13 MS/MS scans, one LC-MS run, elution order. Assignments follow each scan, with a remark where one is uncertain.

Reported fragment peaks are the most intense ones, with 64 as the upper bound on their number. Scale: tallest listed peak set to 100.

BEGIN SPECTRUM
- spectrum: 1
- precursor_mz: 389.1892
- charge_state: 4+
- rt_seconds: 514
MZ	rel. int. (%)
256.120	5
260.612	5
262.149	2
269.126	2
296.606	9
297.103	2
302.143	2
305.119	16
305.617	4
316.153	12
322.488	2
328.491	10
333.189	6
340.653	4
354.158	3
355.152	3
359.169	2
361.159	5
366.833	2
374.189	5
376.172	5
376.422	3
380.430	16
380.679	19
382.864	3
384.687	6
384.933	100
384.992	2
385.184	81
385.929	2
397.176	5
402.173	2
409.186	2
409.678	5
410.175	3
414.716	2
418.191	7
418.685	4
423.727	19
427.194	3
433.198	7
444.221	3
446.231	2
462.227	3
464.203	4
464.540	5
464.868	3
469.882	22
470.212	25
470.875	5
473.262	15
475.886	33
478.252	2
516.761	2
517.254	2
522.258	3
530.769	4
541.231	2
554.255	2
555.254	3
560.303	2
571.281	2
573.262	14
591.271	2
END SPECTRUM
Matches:
1. KQAQDVVREEASR plus a calcium ion in place of two protons (+37.947 Da), site not determined	strong, 90%
Ions assigned: 262.149 -> y2; 296.606 -> b5-NH3 2+; 305.119 -> b5 2+; 333.189 -> y3; 366.833 -> y9 3+; 374.189 -> y6 2+; 384.687 -> p-H2O 4+; 384.933 -> p-NH3 4+; 385.184 -> p-NH3 4+ isotope; 414.716 -> y7-H2O 2+; 423.727 -> y7 2+; 433.198 -> y11 3+; 444.221 -> y4-H2O; 462.227 -> y4; 473.262 -> y8 2+; 475.886 -> y12 3+; 541.231 -> y9-NH3 2+; 573.262 -> y5-H2O; 591.271 -> y5

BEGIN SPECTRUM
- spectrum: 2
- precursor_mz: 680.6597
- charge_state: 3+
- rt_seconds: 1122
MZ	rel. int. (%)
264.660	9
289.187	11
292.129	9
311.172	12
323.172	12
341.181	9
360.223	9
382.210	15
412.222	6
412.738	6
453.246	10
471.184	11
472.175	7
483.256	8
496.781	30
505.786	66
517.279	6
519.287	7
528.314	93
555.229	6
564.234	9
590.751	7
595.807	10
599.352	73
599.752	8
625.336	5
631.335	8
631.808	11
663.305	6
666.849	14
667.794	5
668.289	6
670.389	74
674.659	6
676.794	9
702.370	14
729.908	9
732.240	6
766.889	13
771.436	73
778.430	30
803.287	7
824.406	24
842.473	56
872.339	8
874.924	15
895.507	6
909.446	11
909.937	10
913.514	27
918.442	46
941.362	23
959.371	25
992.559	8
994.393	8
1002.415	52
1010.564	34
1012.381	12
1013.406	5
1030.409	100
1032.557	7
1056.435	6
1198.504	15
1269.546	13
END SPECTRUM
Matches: no reliable match

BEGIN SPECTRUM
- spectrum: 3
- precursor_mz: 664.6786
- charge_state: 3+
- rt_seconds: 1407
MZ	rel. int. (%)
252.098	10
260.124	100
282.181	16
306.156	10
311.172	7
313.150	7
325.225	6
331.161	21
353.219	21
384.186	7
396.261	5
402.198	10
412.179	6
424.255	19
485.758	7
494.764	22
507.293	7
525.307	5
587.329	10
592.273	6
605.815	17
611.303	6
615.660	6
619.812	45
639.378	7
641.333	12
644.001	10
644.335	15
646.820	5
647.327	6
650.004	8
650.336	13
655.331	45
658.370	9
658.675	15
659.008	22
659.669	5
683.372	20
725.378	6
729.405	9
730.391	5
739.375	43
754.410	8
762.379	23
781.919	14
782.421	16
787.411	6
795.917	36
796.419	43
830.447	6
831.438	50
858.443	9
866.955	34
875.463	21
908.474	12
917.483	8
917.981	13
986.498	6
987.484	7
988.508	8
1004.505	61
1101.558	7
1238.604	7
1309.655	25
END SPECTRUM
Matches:
1. KDGQYGLIEPHAPAIAAT[Dehydrated]GT	moderate, 70%
2. KDGQYGLIEPHAPAIAATGT[Dehydrated]	very weak, 20%
Ions assigned under the best match: 260.124 -> y3; 282.181 -> int(PAI); 306.156 -> int(PHA); 313.150 -> y4-H2O; 331.161 -> y4; 353.219 -> int(APAI); 384.186 -> y5-H2O; 402.198 -> y5; 412.179 -> b4-NH3; 424.255 -> int(PAIAA); 485.758 -> y11-H2O 2+; 494.764 -> y11 2+; 507.293 -> int(PAIAAT[Dehydrated]); 587.329 -> int(PHAPAI); 592.273 -> b5; 611.303 -> b11-NH3 2+; 619.812 -> b11 2+; 646.820 -> b12-NH3 2+; 647.327 -> b12-NH3 2+ isotope; 655.331 -> b12 2+; 658.675 -> p-H2O 3+; 659.008 -> p-NH3 3+; 683.372 -> y8; 739.375 -> b14 2+; 754.410 -> y9; 762.379 -> b7; 787.411 -> b15-NH3 2+; 795.917 -> b15 2+; 796.419 -> b15 2+ isotope; 831.438 -> b16 2+; 858.443 -> b8-NH3; 866.955 -> b17 2+; 875.463 -> b8; 908.474 -> b18 2+; 986.498 -> b9-H2O; 987.484 -> b9-NH3; 1004.505 -> b9; 1101.558 -> b10; 1309.655 -> b12

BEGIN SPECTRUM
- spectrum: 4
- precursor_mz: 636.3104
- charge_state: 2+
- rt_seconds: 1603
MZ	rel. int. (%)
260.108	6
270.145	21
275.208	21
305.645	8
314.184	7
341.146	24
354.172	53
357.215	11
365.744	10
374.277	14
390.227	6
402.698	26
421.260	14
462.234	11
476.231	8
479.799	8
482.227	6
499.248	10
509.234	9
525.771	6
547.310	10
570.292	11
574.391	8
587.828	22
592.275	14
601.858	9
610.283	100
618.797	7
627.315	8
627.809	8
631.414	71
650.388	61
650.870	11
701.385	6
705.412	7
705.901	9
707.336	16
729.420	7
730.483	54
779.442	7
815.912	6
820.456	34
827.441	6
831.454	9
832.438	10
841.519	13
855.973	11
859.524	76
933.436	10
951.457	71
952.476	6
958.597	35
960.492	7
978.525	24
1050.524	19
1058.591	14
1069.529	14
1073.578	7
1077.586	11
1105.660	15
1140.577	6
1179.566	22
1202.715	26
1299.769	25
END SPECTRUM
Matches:
1. MAGANSLFFGEK	weak, 60%
2. something else	weak, 40%
Ions assigned: 260.108 -> b3; 462.234 -> y4-H2O; 610.283 -> y5-NH3; 627.315 -> y5; 627.809 -> p-NH3 2+; 827.441 -> y7; 1069.529 -> y10; 1140.577 -> y11

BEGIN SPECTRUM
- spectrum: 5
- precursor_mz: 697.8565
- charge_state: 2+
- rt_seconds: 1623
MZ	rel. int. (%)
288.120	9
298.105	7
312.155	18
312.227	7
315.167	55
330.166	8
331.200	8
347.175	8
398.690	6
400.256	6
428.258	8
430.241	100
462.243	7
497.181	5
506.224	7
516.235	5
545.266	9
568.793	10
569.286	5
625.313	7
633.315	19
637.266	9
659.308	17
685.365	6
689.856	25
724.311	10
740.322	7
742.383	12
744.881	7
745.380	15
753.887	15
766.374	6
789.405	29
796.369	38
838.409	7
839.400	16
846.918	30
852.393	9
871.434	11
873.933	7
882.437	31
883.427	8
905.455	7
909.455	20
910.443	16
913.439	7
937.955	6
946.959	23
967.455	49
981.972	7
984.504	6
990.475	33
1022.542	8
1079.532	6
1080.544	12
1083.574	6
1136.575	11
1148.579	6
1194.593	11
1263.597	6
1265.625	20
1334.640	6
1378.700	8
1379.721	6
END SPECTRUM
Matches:
1. SLNLGAVDYMSKP	strong, 90%
Ions assigned: 315.167 -> b3; 331.200 -> y3; 347.175 -> int(MSK); 400.256 -> a4; 428.258 -> b4; 462.243 -> y4; 625.313 -> y5; 740.322 -> y6; 839.400 -> y7; 910.443 -> y8; 967.455 -> y9; 1080.544 -> y10; 1194.593 -> y11

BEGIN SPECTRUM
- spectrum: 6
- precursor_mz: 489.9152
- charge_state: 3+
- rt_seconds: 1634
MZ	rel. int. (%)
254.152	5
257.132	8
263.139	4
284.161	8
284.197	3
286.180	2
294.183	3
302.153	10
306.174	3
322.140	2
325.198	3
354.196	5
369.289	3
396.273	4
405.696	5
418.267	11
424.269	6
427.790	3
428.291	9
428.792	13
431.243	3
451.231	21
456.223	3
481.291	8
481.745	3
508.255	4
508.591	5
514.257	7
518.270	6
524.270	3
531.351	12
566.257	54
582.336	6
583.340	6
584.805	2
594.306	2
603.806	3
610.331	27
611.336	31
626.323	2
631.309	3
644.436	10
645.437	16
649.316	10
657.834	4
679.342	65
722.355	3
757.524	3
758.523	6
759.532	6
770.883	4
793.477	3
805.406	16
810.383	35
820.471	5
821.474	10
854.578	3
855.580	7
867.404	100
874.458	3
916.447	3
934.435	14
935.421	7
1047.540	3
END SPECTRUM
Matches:
1. VYGTIEGVMSHFK	strong, 90%
Ions assigned: 263.139 -> b2; 294.183 -> y2; 302.153 -> b3-H2O; 431.243 -> y3; 518.270 -> y4; 524.270 -> y9 2+; 594.306 -> y11-H2O 2+; 631.309 -> y5-H2O; 649.316 -> y5; 805.406 -> y7; 916.447 -> y8-H2O; 934.435 -> y8; 1047.540 -> y9

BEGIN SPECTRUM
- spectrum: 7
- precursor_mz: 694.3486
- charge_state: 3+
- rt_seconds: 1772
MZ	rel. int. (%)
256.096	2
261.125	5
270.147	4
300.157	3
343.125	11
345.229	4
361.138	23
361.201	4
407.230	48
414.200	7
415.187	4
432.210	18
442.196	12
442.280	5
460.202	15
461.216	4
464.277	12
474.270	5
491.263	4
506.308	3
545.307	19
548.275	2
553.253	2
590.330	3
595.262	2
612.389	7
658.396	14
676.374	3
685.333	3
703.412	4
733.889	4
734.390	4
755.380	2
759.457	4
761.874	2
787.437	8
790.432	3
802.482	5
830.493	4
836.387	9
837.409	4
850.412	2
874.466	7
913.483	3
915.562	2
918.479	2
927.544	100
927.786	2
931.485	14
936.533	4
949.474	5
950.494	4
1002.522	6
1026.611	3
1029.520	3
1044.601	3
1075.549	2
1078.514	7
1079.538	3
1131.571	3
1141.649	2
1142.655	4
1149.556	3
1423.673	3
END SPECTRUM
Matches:
1. VDDAGHAGLLEAGSEIAEAVR isolated at M+1	very strong, 99%
Ions assigned: 300.157 -> int(EAV); 345.229 -> y3; 474.270 -> y4; 545.307 -> y5; 658.396 -> y6; 734.390 -> y15-H2O 2+; 787.437 -> y7; 836.387 -> b9; 874.466 -> y8; 913.483 -> y9-H2O; 931.485 -> y9; 949.474 -> b10; 1002.522 -> y10; 1078.514 -> b11; 1131.571 -> y11; 1149.556 -> b12

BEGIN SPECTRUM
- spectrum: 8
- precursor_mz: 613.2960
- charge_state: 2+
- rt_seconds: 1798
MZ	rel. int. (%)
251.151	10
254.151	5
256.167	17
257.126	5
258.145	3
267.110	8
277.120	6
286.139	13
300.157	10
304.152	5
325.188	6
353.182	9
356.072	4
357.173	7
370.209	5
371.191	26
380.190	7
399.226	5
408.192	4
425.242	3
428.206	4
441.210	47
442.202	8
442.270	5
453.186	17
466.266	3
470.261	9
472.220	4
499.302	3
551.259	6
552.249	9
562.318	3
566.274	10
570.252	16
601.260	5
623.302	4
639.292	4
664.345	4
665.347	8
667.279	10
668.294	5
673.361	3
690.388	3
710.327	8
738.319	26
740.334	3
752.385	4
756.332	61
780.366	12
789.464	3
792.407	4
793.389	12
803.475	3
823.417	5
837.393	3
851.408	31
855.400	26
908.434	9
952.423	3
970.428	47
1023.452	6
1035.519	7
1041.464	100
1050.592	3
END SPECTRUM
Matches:
1. ALADVWEHLGD	very strong, 99%
Ions assigned: 251.151 -> int(HL); 256.167 -> b3; 267.110 -> int(EH); 286.139 -> y3-H2O; 300.157 -> int(LAD); 304.152 -> y3; 353.182 -> b4-H2O; 371.191 -> b4; 380.190 -> int(EHL); 399.226 -> int(LADV); 428.206 -> y7 2+; 441.210 -> y4; 453.186 -> int(WEH); 470.261 -> b5; 472.220 -> int(ADVW); 566.274 -> int(WEHL); 570.252 -> y5; 738.319 -> y6-H2O; 756.332 -> y6; 837.393 -> y7-H2O; 855.400 -> y7; 952.423 -> y8-H2O; 970.428 -> y8; 1023.452 -> y9-H2O; 1035.519 -> b9; 1041.464 -> y9

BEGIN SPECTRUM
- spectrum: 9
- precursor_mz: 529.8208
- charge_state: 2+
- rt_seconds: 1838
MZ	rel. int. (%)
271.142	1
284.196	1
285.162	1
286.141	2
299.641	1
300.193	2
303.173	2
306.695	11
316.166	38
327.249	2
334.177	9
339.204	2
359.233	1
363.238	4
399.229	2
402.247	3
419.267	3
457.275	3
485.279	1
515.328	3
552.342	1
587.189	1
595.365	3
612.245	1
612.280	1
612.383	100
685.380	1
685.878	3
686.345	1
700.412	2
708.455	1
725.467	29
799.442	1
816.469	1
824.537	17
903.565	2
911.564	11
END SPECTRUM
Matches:
1. FSVLPLQVR	very strong, 99%
Ions assigned: 300.193 -> int(SVL); 306.695 -> y5 2+; 316.166 -> b3-H2O; 334.177 -> b3; 339.204 -> int(PLQ); 363.238 -> y6 2+; 402.247 -> y3; 515.328 -> y4; 612.383 -> y5; 725.467 -> y6; 824.537 -> y7; 911.564 -> y8

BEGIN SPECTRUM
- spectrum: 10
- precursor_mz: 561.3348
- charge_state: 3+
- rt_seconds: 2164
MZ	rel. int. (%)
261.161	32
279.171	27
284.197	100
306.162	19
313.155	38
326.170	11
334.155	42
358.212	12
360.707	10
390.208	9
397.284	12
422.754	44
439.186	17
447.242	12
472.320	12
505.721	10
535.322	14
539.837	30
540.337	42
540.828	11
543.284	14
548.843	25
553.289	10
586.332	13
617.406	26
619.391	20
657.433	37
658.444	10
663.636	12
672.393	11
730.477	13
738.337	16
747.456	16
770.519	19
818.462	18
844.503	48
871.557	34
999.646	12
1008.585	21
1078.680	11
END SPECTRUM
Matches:
1. IFEPVPQTLVNVVVK	strong, 90%
Ions assigned: 261.161 -> b2; 326.170 -> int(EPV); 390.208 -> b3; 539.837 -> y10-H2O 2+; 540.337 -> y10-NH3 2+; 548.843 -> y10 2+; 586.332 -> b5; 657.433 -> y6; 770.519 -> y7; 871.557 -> y8; 1078.680 -> y10-H2O

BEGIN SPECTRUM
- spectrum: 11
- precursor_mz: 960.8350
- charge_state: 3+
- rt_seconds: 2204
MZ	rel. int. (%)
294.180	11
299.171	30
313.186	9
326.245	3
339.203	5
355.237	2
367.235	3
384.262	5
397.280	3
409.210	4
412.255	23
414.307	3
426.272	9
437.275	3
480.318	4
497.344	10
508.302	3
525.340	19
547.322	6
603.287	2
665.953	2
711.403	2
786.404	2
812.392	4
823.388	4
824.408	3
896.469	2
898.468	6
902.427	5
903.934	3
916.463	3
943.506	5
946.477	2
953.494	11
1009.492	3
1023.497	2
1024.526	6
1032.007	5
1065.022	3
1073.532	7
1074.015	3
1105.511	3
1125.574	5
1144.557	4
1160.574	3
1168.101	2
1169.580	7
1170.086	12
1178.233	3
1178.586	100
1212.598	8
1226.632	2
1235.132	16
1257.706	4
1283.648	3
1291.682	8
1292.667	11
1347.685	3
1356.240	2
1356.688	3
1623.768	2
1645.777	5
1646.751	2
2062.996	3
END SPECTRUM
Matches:
1. VAQLLPLQTLGTPDQASTAGSTSLVDFK + a sodium ion in place of a proton (+21.982 Da) (site open)	strong, 90%
Ions assigned: 294.180 -> y2; 299.171 -> b3; 313.186 -> int(AQL); 339.203 -> int(PLQ); 355.237 -> int(QLL); 384.262 -> a4; 409.210 -> y3; 412.255 -> b4; 426.272 -> int(AQLL); 497.344 -> a5; 525.340 -> b5; 823.388 -> y16 2+; 896.469 -> y8; 902.427 -> y18 2+; 953.494 -> y9; 1009.492 -> y20 2+; 1024.526 -> y10; 1065.022 -> y21-NH3 2+; 1073.532 -> y21 2+; 1125.574 -> y11; 1169.580 -> y23-H2O 2+; 1170.086 -> y23-NH3 2+; 1178.586 -> y23 2+; 1212.598 -> y12; 1226.632 -> y24-NH3 2+; 1235.132 -> y24 2+; 1283.648 -> y13; 1291.682 -> y25 2+; 1645.777 -> y16

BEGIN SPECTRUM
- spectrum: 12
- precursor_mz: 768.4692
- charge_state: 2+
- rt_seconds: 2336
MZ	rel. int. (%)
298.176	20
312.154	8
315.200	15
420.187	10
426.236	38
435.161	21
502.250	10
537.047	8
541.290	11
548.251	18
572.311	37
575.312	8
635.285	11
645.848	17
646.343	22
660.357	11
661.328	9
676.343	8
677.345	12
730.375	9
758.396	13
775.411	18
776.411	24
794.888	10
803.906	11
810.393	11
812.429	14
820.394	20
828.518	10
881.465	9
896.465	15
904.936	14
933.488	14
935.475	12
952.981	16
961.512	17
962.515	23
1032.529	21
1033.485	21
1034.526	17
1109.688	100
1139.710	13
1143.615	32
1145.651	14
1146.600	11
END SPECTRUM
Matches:
1. SPLQPALGELLVGLK isolated at M+1	very weak, 35%
2. something else	moderate, 65%
Ions assigned: 298.176 -> b3; 426.236 -> b4; 828.518 -> y8; 1109.688 -> y11

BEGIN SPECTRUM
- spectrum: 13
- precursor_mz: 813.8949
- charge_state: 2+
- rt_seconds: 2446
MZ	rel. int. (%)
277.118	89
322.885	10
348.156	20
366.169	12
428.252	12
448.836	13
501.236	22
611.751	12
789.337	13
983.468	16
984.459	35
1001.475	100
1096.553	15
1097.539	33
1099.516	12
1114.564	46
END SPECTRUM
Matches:
1. VINTLC[Carbamidomethyl]DNALFEAF	strong, 90%
Ions assigned: 277.118 -> int(FE); 348.156 -> y3-H2O; 366.169 -> y3; 428.252 -> b4; 983.468 -> b9-H2O; 984.459 -> b9-NH3; 1001.475 -> b9; 1096.553 -> b10-H2O; 1097.539 -> b10-NH3; 1114.564 -> b10

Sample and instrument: Taxon: Myxococcus xanthus DK 1622. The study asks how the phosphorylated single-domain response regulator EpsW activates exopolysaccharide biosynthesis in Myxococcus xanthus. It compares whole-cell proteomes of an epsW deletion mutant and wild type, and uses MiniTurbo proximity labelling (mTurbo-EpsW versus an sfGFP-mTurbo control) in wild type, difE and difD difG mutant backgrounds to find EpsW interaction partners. The sample: strain: DK1622 background; material: cells. Enzymatic digestion was performed using trypsin. The peptide ions were fragmented by HCD; the mass spectrometer was Orbitrap Exploris 480.